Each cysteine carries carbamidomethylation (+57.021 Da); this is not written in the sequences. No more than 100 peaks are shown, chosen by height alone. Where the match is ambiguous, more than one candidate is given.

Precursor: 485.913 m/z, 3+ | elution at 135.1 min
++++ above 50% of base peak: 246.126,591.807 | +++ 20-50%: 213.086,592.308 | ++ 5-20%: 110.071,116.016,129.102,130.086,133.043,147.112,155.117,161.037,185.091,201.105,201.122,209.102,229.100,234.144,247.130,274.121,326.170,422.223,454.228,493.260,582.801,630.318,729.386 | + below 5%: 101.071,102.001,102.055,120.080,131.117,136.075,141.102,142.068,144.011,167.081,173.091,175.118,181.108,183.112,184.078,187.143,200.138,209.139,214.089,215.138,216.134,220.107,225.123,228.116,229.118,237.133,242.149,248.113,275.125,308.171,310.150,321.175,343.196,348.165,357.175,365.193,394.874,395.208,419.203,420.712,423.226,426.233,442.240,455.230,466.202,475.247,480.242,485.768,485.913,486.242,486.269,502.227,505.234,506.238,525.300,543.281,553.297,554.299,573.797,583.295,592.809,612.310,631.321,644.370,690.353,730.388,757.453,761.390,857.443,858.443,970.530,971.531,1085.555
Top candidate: CIPDLQVHATSSK, firm, 99%
Modifications: only the fixed ones
Chemical formula: C61H102N18O21S
Calculated mass: 1454.7188 Da
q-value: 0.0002
Protein match: BMA-PAT-2 (bma-pat-2.1, A0A0I9R2P5)
Measured neutral mass: 1454.717 Da
Order taken from the database: C1-I2
Marked peaks: 101.071 imm(Q), 110.071 imm(H), 129.102 y1-H2O, 130.086 y1-NH3, 133.043 a1, 147.112 y1, 173.091 int. AT, 181.108 int. HA-CO, 185.091 int. PD-CO, 201.122 int. DL-CO, 209.102 int. HA, 209.139 int. VH-CO, 213.086 int. PD, 214.089 int. PD iso1, 216.134 y2-H2O, 229.118 int. DL, 234.144 y2, 237.133 int. VH, 242.149 int. LQ, 246.126 a2, 247.130 a2 iso1, 274.121 b2, 275.125 b2 iso1, 308.171 int. VHA, 310.150 int. HAT, 321.175 y3, 326.170 int. IPD, 357.175 int. DLQ, 365.193 y7++, 394.874 y11+++, 395.208 y11+++ iso1, 420.712 y8-NH3++, 422.223 y4, 423.226 y4 iso1, 454.228 int. PDLQ, 455.230 int. PDLQ iso1, 475.247 y5-H2O, 485.913 prec+++, 493.260 y5, 543.281 y10++, 553.297 int. PDLQV, 554.299 int. PDLQV iso1, 582.801 y11-H2O++, 583.295 y11-NH3++, 591.807 y11++, 592.308 y11++ iso1, 592.809 y11++ iso2, 612.310 y6-H2O, 630.318 y6, 631.321 y6 iso1, 690.353 int. PDLQVH, 729.386 y7, 730.388 y7 iso1, 857.443 y8, 858.443 y8 iso1, 970.530 y9, 971.531 y9 iso1, 1085.555 y10

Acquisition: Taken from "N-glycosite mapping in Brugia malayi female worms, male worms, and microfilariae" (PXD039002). Sample source (organism): Brugia malayi. Recorded for this sample: material: whole worms; time: adult male; treatment: PNGase F deglycosylation in 18O water; extract: total tryptic peptides (no enrichment). Protein digestion was performed with trypsin. The instrument used was Q Exactive.